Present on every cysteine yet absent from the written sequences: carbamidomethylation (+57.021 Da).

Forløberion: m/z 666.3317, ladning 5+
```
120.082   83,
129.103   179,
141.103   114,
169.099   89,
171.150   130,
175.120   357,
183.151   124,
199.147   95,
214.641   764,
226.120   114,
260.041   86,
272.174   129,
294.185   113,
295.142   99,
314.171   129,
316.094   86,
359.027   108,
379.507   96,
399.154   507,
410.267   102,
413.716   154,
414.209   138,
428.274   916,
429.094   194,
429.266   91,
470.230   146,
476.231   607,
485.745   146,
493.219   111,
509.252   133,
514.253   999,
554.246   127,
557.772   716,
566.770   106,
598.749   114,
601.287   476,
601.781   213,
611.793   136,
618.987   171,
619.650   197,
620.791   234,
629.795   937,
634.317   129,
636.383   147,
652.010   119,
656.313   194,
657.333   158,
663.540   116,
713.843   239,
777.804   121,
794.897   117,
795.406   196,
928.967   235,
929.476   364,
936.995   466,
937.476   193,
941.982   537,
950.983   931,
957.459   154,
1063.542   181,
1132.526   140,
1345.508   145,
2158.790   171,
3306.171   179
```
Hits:
  RLPSCKPPVPLSPCPGGTPAGSSGGSPGEDPRR, 0.90
Modifications: only the fixed ones
Chemical formula: C139H227N45O46S2
Precursor error: -0.8 ppm
Explained intensity: 49%
Cleavages seen: 9 of 32
From protein: Protein KRBA1 (KRBA1, A5PL33)
Species: Homo sapiens
Order not fixed by the main ion series: R1-T18, P19-A20, G25-S26, P27-D30, P31-R32
Assignments: 141.103 -> int(PA-CO), 169.099 -> int(PA), 175.120 -> y1, 214.641 -> y3 2+, 226.120 -> int(PAG), 294.185 -> int(PPV), 399.154 -> int(PGED), 410.267 -> y3-H2O, 413.716 -> y7 2+, 428.274 -> y3, 476.231 -> y15 3+, 485.745 -> y9 2+, 514.253 -> y10 2+, 557.772 -> y11 2+, 601.287 -> y12 2+, 620.791 -> y13-H2O 2+, 629.795 -> y13 2+, 656.313 -> y14-H2O 2+, 713.843 -> y15 2+

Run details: The sample was obtained from Homo sapiens. Fragmentation method: HCD.